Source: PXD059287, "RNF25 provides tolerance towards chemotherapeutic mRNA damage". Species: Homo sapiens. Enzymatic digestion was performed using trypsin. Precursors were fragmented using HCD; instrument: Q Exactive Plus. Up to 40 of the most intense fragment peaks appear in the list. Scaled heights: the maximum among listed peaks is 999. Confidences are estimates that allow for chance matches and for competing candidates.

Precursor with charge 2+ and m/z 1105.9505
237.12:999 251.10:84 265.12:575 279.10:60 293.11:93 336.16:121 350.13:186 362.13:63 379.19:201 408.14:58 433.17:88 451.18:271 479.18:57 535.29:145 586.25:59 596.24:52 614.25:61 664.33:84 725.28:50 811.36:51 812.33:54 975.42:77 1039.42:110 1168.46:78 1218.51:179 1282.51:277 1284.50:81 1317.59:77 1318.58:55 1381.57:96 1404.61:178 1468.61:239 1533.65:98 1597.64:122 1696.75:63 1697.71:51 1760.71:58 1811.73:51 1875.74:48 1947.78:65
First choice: TYADYESVNEC[+125.0477]M[+15.9949]EGVC[+125.0477]K[+4.0251] - fairly high
From protein: Enhancer of rudimentary homolog (ERH, P84090)
Protein positions: 18-34
Taxon: Homo sapiens
Neutral mass: 2209.886 Da
Ions assigned: 237.12: a2+, 251.10: internal DY-CO, 265.12: b2+, 279.10: internal DY, 293.11: internal YE, 336.16: b3+, 350.13: internal YAD, 379.19: y2+, 408.14: internal DYE, 433.17: b4-H2O+, 451.18: b4+, 479.18: internal ADYE, 535.29: y4+, 586.25: a5+, 596.24: b5-H2O+, 614.25: b5+, 664.33: y5+, 725.28: b6-H2O+, 811.36: y6+, 975.42: y7-CH4SO+, 1039.42: y7+, 1168.46: y8+, 1218.51: y9-CH4SO+, 1282.51: y9+, 1381.57: y10+, 1404.61: y11-CH4SO+, 1468.61: y11+, 1533.65: y12-CH4SO+, 1597.64: y12+, 1760.71: y13+, 1811.73: y14-CH4SO+, 1875.74: y14+